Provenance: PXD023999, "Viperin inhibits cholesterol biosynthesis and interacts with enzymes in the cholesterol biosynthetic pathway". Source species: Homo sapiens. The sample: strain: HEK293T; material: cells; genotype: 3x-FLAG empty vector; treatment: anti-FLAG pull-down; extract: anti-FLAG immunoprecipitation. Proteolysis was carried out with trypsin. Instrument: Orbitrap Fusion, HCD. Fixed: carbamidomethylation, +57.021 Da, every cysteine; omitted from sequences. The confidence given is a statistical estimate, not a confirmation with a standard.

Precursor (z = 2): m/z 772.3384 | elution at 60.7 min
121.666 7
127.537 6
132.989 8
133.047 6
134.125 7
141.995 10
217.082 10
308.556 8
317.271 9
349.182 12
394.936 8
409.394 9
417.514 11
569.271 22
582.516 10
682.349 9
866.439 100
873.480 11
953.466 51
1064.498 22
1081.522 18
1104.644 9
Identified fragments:
internal SE: 217.082
y3: 349.182
y5: 569.271
y6: 682.349
y8: 866.439
y9: 953.466
y10-NH3: 1064.498
y10: 1081.522
First choice: MDSEQSPSIGYSSR, probability 0.90
PTMs: none
Molecular formula: C62H98N18O26S
Monoisotopic mass: 1542.6620 Da
Error: +0.1 ppm
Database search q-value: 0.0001
Neutral mass: 1542.662 Da
Stretches of unproven order: M1-E4, P7-S8, G10-Y11, S12-R14